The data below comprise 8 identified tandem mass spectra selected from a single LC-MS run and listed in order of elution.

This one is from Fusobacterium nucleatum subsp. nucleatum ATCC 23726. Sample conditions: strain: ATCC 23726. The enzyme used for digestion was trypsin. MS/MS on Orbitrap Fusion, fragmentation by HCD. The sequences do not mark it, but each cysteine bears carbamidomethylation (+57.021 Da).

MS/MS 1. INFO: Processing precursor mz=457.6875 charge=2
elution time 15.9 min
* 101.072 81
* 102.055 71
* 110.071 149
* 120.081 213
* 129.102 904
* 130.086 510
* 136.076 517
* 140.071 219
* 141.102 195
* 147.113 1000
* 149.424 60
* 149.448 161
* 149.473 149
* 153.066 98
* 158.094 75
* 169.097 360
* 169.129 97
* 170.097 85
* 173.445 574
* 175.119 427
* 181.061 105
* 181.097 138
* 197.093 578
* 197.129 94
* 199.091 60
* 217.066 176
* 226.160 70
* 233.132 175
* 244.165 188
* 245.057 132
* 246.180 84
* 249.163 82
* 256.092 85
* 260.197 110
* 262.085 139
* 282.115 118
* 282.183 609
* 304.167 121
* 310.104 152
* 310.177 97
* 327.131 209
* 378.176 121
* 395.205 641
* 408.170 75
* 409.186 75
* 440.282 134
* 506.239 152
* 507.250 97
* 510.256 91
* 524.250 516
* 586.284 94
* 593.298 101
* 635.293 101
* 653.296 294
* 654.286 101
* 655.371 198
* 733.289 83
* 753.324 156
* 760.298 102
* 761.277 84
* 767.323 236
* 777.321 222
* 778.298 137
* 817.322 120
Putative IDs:
1. M[Oxidation]NEEGYR [0.99]
Annotation:
102.055 → imm E
136.076 → imm Y
158.094 → y1-NH3
175.119 → y1
245.057 → b2-NH3
262.085 → b2
327.131 → b3-CH4SO
378.176 → y3-NH3
395.205 → y3
506.239 → y4-H2O
524.250 → y4
653.296 → y5
767.323 → y6

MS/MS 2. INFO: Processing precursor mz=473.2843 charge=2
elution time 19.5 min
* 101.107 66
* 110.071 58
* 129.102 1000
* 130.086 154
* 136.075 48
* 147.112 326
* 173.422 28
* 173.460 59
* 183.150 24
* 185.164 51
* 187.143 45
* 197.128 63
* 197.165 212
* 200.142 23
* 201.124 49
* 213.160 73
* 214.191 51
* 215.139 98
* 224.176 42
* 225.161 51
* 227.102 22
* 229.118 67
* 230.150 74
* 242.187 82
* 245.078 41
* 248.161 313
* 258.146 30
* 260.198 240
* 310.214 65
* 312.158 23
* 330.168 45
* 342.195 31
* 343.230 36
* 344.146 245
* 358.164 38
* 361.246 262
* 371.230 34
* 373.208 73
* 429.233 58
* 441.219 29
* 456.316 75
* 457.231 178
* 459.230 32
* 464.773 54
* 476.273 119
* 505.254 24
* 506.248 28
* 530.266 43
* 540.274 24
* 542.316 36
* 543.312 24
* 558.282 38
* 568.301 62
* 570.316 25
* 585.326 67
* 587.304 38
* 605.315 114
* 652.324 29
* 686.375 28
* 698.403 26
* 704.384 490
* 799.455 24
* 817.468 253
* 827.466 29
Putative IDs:
1. KIVEDITK [0.99]
Annotation:
101.107 → a1
129.102 → y1-H2O
130.086 → y1-NH3
147.112 → y1
185.164 → int(IV-CO)
187.143 → int(IT-CO)
197.128 → int(IT-H2O)
201.124 → int(VE-CO)
213.160 → int(IV)
214.191 → a2
215.139 → int(IT)
224.176 → b2-H2O
225.161 → b2-NH3
229.118 → int(VE)
230.150 → y2-H2O
242.187 → b2
245.078 → int(ED)
248.161 → y2
312.158 → int(DIT-H2O)
330.168 → int(DIT)
343.230 → y3-H2O
344.146 → int(VED)
358.164 → int(EDI)
361.246 → y3
457.231 → int(IVED)
464.773 → prec-NH3²⁺
476.273 → y4
568.301 → b5-NH3
585.326 → b5
587.304 → y5-H2O
605.315 → y5
686.375 → y6-H2O
698.403 → b6
704.384 → y6
799.455 → b7
817.468 → y7

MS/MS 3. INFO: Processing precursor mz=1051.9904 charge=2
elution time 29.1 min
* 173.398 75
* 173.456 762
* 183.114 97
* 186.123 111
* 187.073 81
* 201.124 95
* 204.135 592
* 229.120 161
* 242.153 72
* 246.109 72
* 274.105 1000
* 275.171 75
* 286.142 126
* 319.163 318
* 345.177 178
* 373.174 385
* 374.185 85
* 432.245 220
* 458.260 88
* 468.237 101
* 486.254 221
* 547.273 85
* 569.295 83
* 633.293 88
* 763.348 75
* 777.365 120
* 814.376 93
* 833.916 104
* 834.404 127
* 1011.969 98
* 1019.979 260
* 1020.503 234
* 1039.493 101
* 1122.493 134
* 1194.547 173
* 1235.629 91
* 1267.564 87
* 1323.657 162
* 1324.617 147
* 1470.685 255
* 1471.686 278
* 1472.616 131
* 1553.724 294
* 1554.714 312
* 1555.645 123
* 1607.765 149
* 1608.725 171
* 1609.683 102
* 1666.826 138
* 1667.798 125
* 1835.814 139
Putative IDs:
1. SGEVLM[Oxidation]FENTRFEDLDGK [0.90]
Annotation:
186.123 → y2-H2O
204.135 → y2
246.109 → a3
274.105 → b3
286.142 → int(GEV)
319.163 → y3
345.177 → a4
373.174 → b4
432.245 → y4
458.260 → a5
486.254 → b5
547.273 → y5
569.295 → b6-CH4SO
633.293 → b6
1470.685 → y12
1471.686 → y12 iso1
1553.724 → y13-CH4SO
1554.714 → y13-CH4SO iso1

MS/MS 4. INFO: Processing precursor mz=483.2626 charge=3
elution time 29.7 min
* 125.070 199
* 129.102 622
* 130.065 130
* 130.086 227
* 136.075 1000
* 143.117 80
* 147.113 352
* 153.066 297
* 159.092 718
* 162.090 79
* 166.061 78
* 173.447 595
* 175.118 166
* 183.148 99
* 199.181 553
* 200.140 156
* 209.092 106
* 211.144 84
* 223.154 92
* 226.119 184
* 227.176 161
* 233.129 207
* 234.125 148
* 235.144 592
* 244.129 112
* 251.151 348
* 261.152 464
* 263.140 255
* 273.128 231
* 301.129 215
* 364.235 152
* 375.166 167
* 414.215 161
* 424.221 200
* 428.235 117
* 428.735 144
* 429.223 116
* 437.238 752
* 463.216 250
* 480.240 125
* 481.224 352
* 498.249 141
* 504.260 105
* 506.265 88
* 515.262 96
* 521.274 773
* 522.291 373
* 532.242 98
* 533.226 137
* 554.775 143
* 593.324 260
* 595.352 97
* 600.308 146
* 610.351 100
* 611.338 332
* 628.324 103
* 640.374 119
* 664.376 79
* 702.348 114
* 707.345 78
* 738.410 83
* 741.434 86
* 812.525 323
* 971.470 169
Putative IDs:
1. LLLHYTWPYNK [0.99]
Annotation:
129.102 → y1-H2O
130.086 → y1-NH3
136.075 → imm Y
147.113 → y1
159.092 → imm W
199.181 → a2
227.176 → b2
244.129 → y2-NH3
261.152 → y2
364.235 → int(LLH)
375.166 → int(PYN)
414.215 → int(LHY)
424.221 → y3
515.262 → int(LHYT)
521.274 → y4
554.775 → y8²⁺
640.374 → b5
707.345 → y5
741.434 → b6
971.470 → y7

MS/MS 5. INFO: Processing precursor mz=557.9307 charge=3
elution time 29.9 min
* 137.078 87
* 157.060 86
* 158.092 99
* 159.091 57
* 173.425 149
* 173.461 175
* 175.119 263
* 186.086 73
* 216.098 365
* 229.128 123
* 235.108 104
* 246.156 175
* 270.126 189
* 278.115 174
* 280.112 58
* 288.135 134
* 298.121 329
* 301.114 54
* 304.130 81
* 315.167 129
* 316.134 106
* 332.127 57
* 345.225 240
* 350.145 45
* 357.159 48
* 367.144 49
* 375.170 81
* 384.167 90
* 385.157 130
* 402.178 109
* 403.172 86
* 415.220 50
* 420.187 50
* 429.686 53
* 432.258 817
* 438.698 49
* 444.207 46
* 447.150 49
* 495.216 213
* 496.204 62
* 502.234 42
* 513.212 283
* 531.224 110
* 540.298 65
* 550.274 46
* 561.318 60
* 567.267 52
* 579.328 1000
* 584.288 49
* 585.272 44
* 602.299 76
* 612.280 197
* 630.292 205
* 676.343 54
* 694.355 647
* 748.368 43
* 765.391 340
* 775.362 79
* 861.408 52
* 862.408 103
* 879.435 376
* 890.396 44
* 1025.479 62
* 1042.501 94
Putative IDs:
1. EWSQVYNADFSVAR [0.99]
Annotation:
158.092 → y1-NH3
159.091 → imm W
175.119 → y1
186.086 → int(NA)
216.098 → int(SQ)
229.128 → y2-NH3
235.108 → int(FS)
246.156 → y2
278.115 → int(YN)
288.135 → a2
298.121 → b2-H2O
301.114 → int(NAD)
315.167 → int(SQV)
316.134 → b2
345.225 → y3
375.170 → a3
384.167 → int(WSQ-H2O)
402.178 → int(WSQ)
432.258 → y4
513.212 → b4-H2O
531.224 → b4
561.318 → y5-H2O
579.328 → y5
602.299 → a5
612.280 → b5-H2O
630.292 → b5
676.343 → y6-H2O
694.355 → y6
748.368 → y7-NH3
765.391 → y7
862.408 → y8-NH3
879.435 → y8
1025.479 → y9-NH3
1042.501 → y9

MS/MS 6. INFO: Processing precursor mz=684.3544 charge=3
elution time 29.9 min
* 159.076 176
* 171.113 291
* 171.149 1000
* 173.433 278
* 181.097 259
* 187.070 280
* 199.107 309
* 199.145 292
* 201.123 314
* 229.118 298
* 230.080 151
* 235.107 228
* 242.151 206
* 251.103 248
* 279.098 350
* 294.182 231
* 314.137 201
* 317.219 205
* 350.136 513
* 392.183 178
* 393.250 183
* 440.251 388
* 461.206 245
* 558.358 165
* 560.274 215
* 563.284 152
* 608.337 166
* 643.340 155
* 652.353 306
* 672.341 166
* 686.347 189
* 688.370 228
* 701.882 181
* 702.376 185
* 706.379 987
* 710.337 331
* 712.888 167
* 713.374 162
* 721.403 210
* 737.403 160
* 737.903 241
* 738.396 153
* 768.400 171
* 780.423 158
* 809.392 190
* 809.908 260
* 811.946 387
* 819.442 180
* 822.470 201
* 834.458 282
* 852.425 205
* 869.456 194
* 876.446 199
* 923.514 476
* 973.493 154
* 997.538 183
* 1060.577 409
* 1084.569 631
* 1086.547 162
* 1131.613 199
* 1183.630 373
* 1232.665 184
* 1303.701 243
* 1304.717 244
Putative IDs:
1. ADIDYAVATAHTTYGALGIK [0.99]
Annotation:
159.076 → a2
187.070 → b2
242.151 → int(AVA)
317.219 → y3
350.136 → int(DYA)
392.183 → int(IDY)
558.358 → y6
643.340 → y13-H2O²⁺
652.353 → y13²⁺
701.882 → y14²⁺
737.403 → y15²⁺
737.903 → y15²⁺ iso1
822.470 → y8
876.446 → y17²⁺
923.514 → y9
1060.577 → y10
1131.613 → y11
1232.665 → y12
1303.701 → y13

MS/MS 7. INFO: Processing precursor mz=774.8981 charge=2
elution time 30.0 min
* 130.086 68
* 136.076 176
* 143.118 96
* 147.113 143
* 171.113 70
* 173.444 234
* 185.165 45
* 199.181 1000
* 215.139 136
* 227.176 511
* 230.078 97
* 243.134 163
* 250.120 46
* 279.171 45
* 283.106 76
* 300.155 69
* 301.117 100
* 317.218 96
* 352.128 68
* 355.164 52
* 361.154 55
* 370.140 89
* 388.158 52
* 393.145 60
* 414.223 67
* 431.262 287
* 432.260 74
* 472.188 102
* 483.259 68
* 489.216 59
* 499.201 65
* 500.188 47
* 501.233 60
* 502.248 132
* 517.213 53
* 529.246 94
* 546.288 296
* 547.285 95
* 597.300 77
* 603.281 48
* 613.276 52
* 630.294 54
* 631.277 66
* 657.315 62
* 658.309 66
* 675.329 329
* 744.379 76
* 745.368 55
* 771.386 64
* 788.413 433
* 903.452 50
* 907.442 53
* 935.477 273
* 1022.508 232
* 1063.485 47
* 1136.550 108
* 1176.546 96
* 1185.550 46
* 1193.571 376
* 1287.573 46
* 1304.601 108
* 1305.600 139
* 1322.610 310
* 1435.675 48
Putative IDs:
1. ILEGNSFLEDNGIK [0.99]
Annotation:
130.086 → y1-NH3
143.118 → int(GI-CO)
147.113 → y1
171.113 → int(GI)
199.181 → a2
215.139 → int(LE-CO)
227.176 → b2
230.078 → int(DN)
243.134 → int(LE)
300.155 → int(LEG)
317.218 → y3
431.262 → y4
546.288 → y5
597.300 → y11²⁺
657.315 → y6-H2O
658.309 → y6-NH3
675.329 → y6
771.386 → y7-NH3
788.413 → y7
935.477 → y8
1022.508 → y9
1136.550 → y10
1176.546 → y11-NH3
1193.571 → y11
1304.601 → y12-H2O
1305.600 → y12-NH3
1322.610 → y12

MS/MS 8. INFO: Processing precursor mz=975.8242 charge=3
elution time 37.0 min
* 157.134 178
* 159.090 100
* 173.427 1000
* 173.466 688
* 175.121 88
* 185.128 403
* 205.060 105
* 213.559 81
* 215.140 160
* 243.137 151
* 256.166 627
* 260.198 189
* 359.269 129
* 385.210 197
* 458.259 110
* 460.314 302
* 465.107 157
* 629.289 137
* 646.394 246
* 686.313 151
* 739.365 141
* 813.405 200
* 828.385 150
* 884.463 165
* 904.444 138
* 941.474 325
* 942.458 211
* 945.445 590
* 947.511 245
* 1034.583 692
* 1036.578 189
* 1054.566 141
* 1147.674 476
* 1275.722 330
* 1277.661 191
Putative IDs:
1. IAALEEGEAGIAM[Oxidation]SSGM[Oxidation]GAISSTLWTVLK [0.90]
Annotation:
157.134 → a2
159.090 → imm W
185.128 → b2
215.140 → int(TL)
243.137 → int(LE)
256.166 → b3
260.198 → y2
359.269 → y3
385.210 → int(AALE)
460.314 → y4
646.394 → y5
813.405 → b8
941.474 → b10
1034.583 → y9
1147.674 → y10
1275.722 → y12